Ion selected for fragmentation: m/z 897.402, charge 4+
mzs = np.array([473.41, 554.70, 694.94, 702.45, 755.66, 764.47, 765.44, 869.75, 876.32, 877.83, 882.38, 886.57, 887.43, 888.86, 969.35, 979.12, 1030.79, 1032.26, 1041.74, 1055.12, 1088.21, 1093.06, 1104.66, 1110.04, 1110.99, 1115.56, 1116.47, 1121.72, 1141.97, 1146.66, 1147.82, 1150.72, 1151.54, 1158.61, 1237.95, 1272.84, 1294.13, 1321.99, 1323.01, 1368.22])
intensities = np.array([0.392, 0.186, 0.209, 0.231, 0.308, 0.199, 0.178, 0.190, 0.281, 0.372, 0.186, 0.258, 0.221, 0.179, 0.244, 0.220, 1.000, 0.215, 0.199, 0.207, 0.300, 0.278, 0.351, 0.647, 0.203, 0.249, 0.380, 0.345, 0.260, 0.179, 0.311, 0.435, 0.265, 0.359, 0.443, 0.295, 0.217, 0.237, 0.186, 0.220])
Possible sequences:
* HSTVEQTAMQYNDPMSLVEMPDDGLTREELK, carrying a sodium ion in place of a proton (+21.982 Da) at an undetermined site | tentative
Peak identities: 473.41 (y8^2) | 702.45 (y12^2) | 764.47 (b13^2) | 969.35 (y25^3 or b17-H2O^2) | 1030.79 (y18^2) | 1055.12 (y27^3) | 1088.21 (y28^3) | 1110.04 (b29^3) | 1121.72 (y29^3) | 1147.82 (b30^3) | 1150.72 (y30^3) | 1237.95 (y21^2) | 1272.84 (y11) | 1321.99 (b23^2)

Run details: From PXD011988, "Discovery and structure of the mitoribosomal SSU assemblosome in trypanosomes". Taxon: Trypanosoma brucei brucei TREU927. Sample conditions: strain: TREU927; material: affinity-purified mitoribosomal small subunit assembly intermediate. Protein cleavage by trypsin. Measured on LTQ Orbitrap Elite. Fragment m/z values are accurate only to about 0.5.